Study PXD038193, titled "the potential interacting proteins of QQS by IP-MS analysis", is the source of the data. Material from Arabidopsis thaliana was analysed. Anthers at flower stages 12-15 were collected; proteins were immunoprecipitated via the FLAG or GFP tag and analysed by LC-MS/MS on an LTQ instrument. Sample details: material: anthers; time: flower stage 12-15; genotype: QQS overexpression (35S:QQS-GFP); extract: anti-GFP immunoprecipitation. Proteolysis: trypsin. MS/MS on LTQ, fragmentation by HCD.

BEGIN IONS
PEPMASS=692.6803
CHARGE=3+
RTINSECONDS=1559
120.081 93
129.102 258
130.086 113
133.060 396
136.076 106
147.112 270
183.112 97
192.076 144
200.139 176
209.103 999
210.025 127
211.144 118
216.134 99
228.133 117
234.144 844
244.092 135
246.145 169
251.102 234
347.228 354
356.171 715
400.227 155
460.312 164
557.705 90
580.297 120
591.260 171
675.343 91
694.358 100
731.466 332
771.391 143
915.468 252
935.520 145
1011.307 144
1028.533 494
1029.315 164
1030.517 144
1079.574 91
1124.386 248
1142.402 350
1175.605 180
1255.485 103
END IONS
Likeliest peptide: QVC[Carbamidomethyl]HSLGGGTGSGM[Oxidation]GTLLISK, very likely, 90%
Modified residues: carbamidomethylation on C3 and oxidation on M14
Precursor error: +2.5 ppm
Explained intensity: 32%
Cleavages seen: 8 of 20
Observed mass: 2075.019 Da
Peptide ends: one end was not made by the enzyme
Peak labels: 129.102 -> y1-H2O; 130.086 -> y1-NH3; 147.112 -> y1; 200.139 -> a2; 216.134 -> y2-H2O; 228.133 -> b2; 234.144 -> y2; 347.228 -> y3; 460.312 -> y4; 731.466 -> y7; 935.520 -> y9; 1079.574 -> y11